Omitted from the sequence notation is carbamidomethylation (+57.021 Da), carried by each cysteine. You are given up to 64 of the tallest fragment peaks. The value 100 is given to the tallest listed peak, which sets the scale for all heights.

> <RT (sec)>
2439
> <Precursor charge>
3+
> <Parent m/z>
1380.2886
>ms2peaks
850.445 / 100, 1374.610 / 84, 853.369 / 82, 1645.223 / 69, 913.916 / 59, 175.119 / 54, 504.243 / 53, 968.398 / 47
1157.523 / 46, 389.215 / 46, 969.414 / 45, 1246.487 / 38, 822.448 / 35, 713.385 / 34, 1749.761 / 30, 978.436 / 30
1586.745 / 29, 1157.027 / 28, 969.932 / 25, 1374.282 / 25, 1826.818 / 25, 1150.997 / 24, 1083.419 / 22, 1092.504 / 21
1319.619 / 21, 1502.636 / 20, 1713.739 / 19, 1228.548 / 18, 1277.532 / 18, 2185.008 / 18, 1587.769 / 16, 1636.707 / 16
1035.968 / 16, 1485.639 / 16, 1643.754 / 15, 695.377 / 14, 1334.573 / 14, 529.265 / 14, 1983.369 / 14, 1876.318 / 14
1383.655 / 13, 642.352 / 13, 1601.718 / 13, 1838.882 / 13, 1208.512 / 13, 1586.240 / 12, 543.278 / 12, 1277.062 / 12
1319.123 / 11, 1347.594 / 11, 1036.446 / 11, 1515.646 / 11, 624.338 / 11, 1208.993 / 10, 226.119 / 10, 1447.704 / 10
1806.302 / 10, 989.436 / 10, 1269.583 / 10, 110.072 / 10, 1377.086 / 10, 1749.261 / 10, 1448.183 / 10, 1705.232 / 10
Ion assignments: 175.12 is y1+ +R | 389.22 is y3+ +VD | 504.24 is y4+ +D | 853.37 is y7+ +SFD | 968.40 is y8+ +D | 1083.42 is y9+ +D | 1246.49 is y10+ +Y | 1502.64 is y12+ +QK | 1601.72 is y13+ +V | 1826.82 is y15+ +PQ | 913.92 is y15++ | 978.44 is y16++ +E | 1151.00 is y19++ +TED | 1208.51 is y20++ +D | 1377.09 is y23++ +SLH | 1645.22 is y27++ | 1713.74 is y28++ +H | 1749.26 is y29++ +A | 529.27 is b6+ | 642.35 is b7+ +L | 713.39 is b8+ +A | 850.45 is b9+ +H | 1838.88 is b17+ | 1092.50 is b20++ +TED | 1157.03 is b21++ +E | 1269.58 is b23++ +PQ | 1319.12 is b24++ +V | 1586.24 is b28++ | 1643.75 is b29++ +D | 1485.64 is y12-NH3+ | 969.93 is y16-NH3++ | 1636.71 is y27-NH3++ | 1705.23 is y28-NH3++ | 624.34 is b7-H2O+ | 695.38 is b8-H2O+ | 822.45 is a9+ | 1374.28 is p-H2O+++ | 1374.61 is p-NH3+++ | 226.12 is int. PQ | 110.07 is immonium H | 1157.52 is b21++ iso1 | 1319.62 is b24++ iso1 | 1586.75 is b28++ iso1 | 1749.76 is y29++ iso1
Proposed peptide: VTAGEALAHPYFESLHDTEDEPQVQKYDDSFDDVDR, almost certain
Molecular formula: C180H260N46O67
Theoretical neutral mass: 4137.8352 Da
Mass error: +2.1 ppm
Protein's organism: Homo sapiens
Order not fixed by the main ion series: V1-A6, P10-E13, S14-H16, T18-D20, P22-Q23, Q25-K26, S30-D32, V34-D35

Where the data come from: In terms of species, the sample is from Homo sapiens. Protease for the digest: trypsin. The method of fragmentation was HCD.